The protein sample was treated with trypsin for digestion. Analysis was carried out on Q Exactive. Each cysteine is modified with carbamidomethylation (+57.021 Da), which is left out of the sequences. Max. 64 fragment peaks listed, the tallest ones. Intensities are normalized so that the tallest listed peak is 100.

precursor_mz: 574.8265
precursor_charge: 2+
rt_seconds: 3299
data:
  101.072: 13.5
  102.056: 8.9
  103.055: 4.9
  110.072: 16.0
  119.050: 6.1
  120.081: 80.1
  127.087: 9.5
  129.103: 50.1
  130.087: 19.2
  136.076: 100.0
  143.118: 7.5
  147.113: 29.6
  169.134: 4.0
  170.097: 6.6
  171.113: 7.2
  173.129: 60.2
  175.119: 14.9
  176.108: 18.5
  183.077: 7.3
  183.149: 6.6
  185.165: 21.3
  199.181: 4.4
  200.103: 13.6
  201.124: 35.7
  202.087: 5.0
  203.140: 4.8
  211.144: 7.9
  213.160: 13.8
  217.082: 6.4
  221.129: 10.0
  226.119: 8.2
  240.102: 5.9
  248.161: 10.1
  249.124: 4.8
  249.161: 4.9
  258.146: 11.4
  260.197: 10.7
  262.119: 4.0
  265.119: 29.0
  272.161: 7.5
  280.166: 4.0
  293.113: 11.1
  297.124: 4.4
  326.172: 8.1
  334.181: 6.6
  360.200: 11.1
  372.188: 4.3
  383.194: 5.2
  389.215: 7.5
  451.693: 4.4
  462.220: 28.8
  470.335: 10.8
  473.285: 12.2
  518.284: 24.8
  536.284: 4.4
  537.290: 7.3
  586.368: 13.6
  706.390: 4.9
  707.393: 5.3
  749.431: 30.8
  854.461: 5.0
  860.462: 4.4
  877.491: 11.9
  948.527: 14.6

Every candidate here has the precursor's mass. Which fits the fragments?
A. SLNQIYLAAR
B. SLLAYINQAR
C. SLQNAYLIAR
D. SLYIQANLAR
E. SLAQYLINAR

The answer is E, SLAQYLINAR.

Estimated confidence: 99%
Peak annotations:
136.076  immonium Y
173.129  a2
201.124  b2
749.431  y6
175.119  y1
948.527  y8
586.368  y5
101.072  immonium Q
473.285  y4
877.491  y7
360.200  y3
272.161  b3
383.194  b4-NH3
860.462  y7-NH3